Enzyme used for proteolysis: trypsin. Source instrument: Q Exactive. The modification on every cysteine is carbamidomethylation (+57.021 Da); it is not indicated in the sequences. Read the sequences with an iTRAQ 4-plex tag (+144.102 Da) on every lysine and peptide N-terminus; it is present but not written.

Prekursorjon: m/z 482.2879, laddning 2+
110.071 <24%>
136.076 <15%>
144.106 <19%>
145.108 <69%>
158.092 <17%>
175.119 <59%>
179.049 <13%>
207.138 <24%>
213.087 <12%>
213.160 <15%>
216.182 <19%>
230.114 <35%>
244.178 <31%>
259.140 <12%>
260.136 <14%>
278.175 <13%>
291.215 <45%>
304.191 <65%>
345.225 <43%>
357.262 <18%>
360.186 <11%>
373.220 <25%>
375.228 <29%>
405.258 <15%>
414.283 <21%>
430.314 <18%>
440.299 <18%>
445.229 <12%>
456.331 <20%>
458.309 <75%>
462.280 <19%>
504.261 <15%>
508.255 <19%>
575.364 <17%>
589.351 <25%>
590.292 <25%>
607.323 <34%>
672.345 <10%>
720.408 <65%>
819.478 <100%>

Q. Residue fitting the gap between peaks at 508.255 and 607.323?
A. The interval measures 99.068 and matches valine (V), residue mass 99.068.

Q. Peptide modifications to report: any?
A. No modifications to list.

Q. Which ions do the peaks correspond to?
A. y1 (175.119), y4 (508.255), y5 (607.323), y6 (720.408), b1 (244.178), b2 (357.262), b3 (456.331), y1-NH3 (158.092), y2-NH3 (259.140), y3-NH3 (360.186), y5-NH3 (590.292), a1 (216.182), tag ion (145.108)

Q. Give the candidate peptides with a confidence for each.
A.
1. VIVMTTR: very likely, 90%

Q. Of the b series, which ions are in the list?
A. b1, b2 and b3.